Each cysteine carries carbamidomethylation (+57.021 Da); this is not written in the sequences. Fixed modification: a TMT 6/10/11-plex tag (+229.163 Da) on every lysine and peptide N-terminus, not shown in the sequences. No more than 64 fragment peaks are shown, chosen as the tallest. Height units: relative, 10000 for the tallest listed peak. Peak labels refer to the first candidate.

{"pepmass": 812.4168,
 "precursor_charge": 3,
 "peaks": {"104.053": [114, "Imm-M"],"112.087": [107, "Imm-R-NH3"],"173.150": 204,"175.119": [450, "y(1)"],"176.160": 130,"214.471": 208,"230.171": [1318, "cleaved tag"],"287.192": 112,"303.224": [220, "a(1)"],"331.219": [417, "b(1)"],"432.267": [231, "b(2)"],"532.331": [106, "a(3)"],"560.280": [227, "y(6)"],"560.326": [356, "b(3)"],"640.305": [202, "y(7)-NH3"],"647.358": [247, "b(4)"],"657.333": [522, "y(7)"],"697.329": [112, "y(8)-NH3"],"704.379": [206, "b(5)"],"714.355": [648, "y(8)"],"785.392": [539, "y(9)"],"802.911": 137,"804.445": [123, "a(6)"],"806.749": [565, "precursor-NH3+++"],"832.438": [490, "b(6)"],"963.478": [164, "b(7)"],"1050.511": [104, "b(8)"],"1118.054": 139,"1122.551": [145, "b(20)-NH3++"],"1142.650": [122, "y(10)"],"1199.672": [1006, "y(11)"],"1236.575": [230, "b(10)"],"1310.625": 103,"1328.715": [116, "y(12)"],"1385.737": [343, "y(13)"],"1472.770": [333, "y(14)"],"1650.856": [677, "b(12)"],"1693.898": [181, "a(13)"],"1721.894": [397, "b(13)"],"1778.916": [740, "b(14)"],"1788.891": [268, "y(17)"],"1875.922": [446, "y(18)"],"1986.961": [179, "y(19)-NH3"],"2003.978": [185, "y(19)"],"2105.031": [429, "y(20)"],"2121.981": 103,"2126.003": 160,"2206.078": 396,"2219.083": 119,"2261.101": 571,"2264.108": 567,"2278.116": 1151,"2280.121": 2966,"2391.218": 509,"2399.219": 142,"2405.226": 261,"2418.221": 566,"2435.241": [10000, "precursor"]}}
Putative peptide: TTQSGQMSGEGKAGPPGGSSR
Confidence in the match: almost certain
Close rivals: none
Calculated mass: 2434.2276 Da; Mass error: +0.4 ppm; Matched intensity: 73%; Species: Homo sapiens; Stretches of unproven order: P16-S20

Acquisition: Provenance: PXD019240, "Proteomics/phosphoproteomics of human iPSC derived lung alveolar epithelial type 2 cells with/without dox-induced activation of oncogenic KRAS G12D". Taxon: Homo sapiens. Conditions of this sample: strain: iPSC line with NKX2-1 GFP and SFTPC tdTomato reporters; material: iPSC-derived alveolar epithelial type 2 cells; genotype: doxycycline-inducible KRAS G12D in AAVS1; extract: whole proteome; tmt mix: doxycycline vs vehicle. Digested with trypsin. Instrument for these spectra: Q Exactive HF-X. The software merged each recognised isotope cluster into one peak at charge 1.